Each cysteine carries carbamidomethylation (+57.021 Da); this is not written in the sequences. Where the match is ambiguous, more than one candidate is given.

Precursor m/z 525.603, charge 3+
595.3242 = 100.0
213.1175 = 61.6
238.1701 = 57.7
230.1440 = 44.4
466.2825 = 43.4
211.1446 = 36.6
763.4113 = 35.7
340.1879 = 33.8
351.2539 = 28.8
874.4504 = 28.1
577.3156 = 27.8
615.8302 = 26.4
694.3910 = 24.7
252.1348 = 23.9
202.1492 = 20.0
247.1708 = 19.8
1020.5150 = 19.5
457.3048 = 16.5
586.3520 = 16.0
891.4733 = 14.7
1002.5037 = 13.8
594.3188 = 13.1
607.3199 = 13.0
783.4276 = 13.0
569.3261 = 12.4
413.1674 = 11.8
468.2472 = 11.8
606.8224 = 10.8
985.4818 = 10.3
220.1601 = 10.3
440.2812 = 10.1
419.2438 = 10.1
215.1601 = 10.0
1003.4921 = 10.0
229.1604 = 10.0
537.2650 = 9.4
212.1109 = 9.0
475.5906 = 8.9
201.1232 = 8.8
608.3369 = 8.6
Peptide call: NK[+4.0251]PLEQS[+79.9663]VEDLSK[+4.0251] [high, 99%]
Mods: a SILAC label on K2, phosphorylation on S7 and a SILAC label on K13 | Monoisotopic mass: 1573.7840 Da | Share of listed intensity explained: 70% | Cleavages seen: 8 of 12 | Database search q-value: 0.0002 | Protein match: Formin-like protein 1 (FMNL1, O95466) | Residues: 178-190 | Protein's organism: Homo sapiens | Precursor neutral mass: 1573.787 Da
Interpreted peaks: LS internal at 201.1232, PL internal at 211.1446, y2-H2O at 220.1601, b4²⁺ at 229.1604, b2-NH3 at 230.1440, y2 at 238.1701, b2 at 247.1708, PLE internal at 340.1879, y3 at 351.2539, b4-NH3 at 440.2812, b4 at 457.3048, y4 at 466.2825, PLEQ internal at 468.2472, b5-NH3 at 569.3261, y5-H2O at 577.3156, b5 at 586.3520, y5 at 595.3242, y11-H3PO4²⁺ at 615.8302, y6 at 694.3910, y7-H3PO4 at 763.4113, b7-H3PO4 at 783.4276, y8-H3PO4 at 891.4733, y9-H3PO4 at 1020.5150

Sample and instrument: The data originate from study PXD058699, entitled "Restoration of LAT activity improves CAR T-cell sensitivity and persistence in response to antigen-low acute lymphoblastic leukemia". This sample is of Homo sapiens origin. The sample: strain: Jurkat (CD22BBz CAR clone) co-incubated with NALM6; material: cells; time: 15 min co-incubation; extract: phosphopeptides (TiO2 and Fe-NTA enrichment); fraction: high pH fraction 6. Digestion protease: trypsin. Fragmentation by HCD; spectra measured on Q Exactive HF-X.